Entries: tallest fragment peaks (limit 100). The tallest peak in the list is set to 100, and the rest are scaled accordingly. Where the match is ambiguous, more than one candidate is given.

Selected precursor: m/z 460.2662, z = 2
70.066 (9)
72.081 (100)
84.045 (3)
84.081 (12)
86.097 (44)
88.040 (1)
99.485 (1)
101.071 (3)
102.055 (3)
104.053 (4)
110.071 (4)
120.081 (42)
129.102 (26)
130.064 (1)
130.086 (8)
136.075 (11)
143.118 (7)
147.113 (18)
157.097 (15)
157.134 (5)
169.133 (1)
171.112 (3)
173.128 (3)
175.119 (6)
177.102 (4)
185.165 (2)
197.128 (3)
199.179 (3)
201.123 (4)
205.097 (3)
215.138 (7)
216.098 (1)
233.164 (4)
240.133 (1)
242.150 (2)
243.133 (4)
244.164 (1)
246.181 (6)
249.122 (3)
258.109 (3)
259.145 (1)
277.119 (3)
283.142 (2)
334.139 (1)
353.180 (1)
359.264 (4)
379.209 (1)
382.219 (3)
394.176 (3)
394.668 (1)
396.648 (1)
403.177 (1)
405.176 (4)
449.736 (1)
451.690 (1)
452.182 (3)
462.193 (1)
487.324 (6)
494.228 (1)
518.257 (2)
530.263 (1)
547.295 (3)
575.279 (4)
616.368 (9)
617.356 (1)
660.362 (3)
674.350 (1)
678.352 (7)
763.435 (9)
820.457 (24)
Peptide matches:
  VGFEQLVK: 99%
Theoretical neutral mass: 918.5175 Da | Mass error: +0.4 ppm | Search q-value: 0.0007 | Observed mass: 918.518 Da
Interpreted peaks: {"147.113": "y1+", "246.181": "y2+", "359.264": "y3+", "487.324": "y4+", "244.164": "y4++", "616.368": "y5+", "763.435": "y6+", "382.219": "y6++", "820.457": "y7+", "157.097": "b2+", "674.350": "b6+", "130.086": "y1-NH3+", "129.102": "a2+", "177.102": "internal GF-CO", "205.097": "internal GF", "242.150": "internal QL", "249.122": "internal FE-CO", "258.109": "internal EQ", "277.119": "internal FE", "334.139": "internal GFE", "405.176": "internal FEQ", "518.257": "internal FEQL", "72.081": "immonium V", "84.045": "immonium E-H2O", "84.081": "immonium K-NH3", "86.097": "immonium L/I", "101.071": "immonium Q", "102.055": "immonium E", "120.081": "immonium F"}

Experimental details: Proteolytic enzyme: trypsin. Instrument: Q Exactive HF.